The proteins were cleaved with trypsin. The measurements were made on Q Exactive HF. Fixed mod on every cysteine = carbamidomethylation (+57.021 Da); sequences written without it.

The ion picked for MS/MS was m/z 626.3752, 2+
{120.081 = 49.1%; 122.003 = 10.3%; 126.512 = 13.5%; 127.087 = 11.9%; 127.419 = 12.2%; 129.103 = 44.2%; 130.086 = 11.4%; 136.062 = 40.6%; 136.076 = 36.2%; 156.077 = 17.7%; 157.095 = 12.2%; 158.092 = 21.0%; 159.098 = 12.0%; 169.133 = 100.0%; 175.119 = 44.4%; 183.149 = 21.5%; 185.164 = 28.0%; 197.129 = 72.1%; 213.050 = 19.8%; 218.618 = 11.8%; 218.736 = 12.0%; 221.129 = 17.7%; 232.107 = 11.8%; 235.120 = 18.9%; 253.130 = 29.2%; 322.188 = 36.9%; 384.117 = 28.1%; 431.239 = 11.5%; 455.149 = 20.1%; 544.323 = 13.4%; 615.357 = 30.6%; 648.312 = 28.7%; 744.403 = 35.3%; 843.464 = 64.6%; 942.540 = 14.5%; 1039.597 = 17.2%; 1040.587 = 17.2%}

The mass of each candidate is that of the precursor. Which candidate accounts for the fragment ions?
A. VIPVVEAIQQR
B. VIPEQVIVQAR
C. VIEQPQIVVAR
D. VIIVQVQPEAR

Option A. b and y ion matches: 8 for A, 3 for B, 2 for C and 2 for D.

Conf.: 99%
Assignments: 158.092 = y1-NH3; 175.119 = y1; 185.164 = a2; 431.239 = y3; 544.323 = y4; 615.357 = y5; 744.403 = y6; 843.464 = y7; 942.540 = y8; 1039.597 = y9